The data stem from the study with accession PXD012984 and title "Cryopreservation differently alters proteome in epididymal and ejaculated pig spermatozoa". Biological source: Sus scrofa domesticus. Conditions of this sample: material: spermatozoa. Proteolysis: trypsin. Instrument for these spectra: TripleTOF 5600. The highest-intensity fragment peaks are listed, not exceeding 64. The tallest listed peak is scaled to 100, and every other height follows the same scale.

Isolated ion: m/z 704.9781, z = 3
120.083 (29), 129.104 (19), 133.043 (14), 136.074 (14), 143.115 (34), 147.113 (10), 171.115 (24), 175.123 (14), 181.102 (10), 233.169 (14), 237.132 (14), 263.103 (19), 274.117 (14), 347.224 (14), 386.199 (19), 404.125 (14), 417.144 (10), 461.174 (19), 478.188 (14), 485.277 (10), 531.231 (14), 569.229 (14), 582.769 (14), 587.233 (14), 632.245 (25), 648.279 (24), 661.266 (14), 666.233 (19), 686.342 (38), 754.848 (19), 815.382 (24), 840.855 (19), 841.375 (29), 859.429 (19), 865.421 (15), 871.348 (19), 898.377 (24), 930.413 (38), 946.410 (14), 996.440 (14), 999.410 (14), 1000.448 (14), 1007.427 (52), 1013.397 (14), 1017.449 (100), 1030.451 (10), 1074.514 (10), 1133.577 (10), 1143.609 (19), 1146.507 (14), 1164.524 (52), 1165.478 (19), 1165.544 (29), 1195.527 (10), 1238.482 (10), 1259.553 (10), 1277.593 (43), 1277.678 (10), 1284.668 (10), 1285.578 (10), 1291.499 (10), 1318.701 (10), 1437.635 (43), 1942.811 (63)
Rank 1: VAFDGDAC(+57.02)LFSDESDHVTK
Conf.: firm
Formula: C90H133N23O34S
Calculated monoisotopic mass: 2111.9106 Da
Intensity explained: 58%
Backbone bonds with an ion: 14 of 18
Neutral mass: 2111.912 Da
Assigned peaks:
147.113  y1
347.224  y3
686.342  y6
815.382  y7
930.413  y8
1017.449  y9
1164.524  y10
582.769  y10++
1277.593  y11
1437.635  y12
754.848  y13++
840.855  y15++
898.377  y16++
1942.811  y17
648.279  y17+++
1007.427  y18++
171.115  b2
129.104  y1-H2O
1146.507  y10-H2O
1165.478  b11-H2O
143.115  a2
263.103  internal-FD
404.125  internal-GDAC(+57.02)
120.083  imm(F)
133.043  imm(C(cam))